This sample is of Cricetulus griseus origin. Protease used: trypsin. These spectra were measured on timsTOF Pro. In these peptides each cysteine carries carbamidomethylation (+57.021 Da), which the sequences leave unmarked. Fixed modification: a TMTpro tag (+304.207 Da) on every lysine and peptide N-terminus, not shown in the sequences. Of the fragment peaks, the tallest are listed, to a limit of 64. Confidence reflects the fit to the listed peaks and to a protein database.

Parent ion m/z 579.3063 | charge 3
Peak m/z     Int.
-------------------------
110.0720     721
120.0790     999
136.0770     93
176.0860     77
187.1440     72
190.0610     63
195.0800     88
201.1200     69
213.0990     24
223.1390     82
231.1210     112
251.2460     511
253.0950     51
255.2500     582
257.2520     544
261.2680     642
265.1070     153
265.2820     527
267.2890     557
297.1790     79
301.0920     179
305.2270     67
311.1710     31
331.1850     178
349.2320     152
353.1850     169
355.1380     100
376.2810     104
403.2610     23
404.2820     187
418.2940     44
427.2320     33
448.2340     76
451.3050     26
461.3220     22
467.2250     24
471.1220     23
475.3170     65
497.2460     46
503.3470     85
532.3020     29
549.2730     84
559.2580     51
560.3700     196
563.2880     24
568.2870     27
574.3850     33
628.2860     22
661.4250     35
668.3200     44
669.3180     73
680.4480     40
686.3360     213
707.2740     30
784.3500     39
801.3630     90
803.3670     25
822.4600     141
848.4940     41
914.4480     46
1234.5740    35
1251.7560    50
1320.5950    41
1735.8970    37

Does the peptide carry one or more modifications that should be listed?
The answer is no.

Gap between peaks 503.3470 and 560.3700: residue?
The two peaks differ by 57.0230; this matches glycine (G), residue mass 57.0215.

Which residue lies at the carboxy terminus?
Arginine, symbol R.

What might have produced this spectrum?
VVGFDLDHTLCR (prob. 99%)

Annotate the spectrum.
110.0720 -> immonium H | 120.0790 -> immonium F | 376.2810 -> a1 | 404.2820 -> b1 | 448.2340 -> y3 | 467.2250 -> internal LDHT | 503.3470 -> b2 | 549.2730 -> y4 | 560.3700 -> b3 | 668.3200 -> y5-H2O | 669.3180 -> y5-NH3 | 686.3360 -> y5 | 784.3500 -> y6-NH3 | 801.3630 -> y6 | 822.4600 -> b5 | 914.4480 -> y7 | 1735.8970 -> parent